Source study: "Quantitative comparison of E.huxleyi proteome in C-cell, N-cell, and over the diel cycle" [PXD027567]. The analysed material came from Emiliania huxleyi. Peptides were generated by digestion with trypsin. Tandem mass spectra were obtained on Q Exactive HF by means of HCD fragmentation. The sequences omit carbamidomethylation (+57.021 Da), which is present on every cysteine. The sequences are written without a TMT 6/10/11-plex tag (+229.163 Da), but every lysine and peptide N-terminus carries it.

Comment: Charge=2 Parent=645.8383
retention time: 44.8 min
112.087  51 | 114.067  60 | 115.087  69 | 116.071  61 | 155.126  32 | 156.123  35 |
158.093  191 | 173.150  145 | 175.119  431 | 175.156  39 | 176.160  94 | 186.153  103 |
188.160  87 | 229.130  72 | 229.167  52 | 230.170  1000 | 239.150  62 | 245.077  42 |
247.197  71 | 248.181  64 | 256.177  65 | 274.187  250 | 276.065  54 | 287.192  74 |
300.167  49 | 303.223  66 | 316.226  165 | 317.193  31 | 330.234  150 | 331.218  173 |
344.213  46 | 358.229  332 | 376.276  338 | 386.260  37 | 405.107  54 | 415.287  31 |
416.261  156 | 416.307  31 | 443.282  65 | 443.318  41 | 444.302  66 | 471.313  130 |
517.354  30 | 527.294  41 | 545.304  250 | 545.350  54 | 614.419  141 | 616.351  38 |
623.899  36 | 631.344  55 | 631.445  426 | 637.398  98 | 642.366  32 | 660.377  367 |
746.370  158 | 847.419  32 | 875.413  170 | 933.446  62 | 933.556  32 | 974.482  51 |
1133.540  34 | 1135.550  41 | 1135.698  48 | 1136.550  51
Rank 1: QICDEVAAR 0.99
Modified residues: only the fixed ones
Formula: C50[13C]4H92N15[15N]O18S
Mass error: +1.5 ppm
Share of listed intensity explained: 47%
Cleavage: one end was not made by the enzyme
Stretches of unproven order: none
Peaks accounted for: imm R-17 = 112.087, y(1)-17 = 158.093, y(1) = 175.119, y(2)-17 = 229.130, tag ion = 230.170, y(3)-17 = 300.167, y(3) = 317.193, a(1) = 330.234, b(1) = 358.229, int. CDE = 405.107, y(4) = 416.261, a(2) = 443.318, b(2) = 471.313, y(5)-18 = 527.294, y(5) = 545.304, b(3) = 631.344, b(4) = 746.370, a(5) = 847.419, b(5) = 875.413, y(8) = 933.446, b(6) = 974.482